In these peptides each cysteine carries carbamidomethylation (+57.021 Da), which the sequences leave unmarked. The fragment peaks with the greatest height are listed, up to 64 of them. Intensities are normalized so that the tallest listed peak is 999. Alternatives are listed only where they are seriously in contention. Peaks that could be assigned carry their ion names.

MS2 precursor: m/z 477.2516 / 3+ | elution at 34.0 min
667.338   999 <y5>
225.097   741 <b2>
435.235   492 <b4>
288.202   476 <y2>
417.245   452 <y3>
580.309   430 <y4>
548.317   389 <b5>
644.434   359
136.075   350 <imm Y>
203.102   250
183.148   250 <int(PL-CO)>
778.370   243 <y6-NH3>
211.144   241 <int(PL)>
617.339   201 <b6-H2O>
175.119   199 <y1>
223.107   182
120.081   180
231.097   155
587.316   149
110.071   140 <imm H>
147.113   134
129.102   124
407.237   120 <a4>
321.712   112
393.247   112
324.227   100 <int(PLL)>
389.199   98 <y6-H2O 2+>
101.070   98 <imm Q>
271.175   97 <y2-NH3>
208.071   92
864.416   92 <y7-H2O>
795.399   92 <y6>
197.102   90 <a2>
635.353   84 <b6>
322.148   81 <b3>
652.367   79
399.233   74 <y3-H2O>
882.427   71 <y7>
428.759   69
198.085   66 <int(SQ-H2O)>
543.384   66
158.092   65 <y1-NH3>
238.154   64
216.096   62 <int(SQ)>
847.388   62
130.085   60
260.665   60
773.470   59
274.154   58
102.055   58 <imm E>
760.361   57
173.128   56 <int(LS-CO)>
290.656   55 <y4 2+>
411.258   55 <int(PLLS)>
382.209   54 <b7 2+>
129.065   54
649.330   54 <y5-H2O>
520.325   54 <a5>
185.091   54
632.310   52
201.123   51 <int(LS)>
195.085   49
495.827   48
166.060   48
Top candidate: SHPLLSQSYELR
Match confidence: 0.99
Next best: none close
Formula: C63H100N18O20 | Monoisotopic mass: 1428.7361 Da | Matched intensity: 72% | Bonds covered: 10 of 11 | Precursor neutral mass: 1428.733 Da

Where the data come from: The sample: run type: standard. Fragmentation | HCD. Source: synthetic peptides.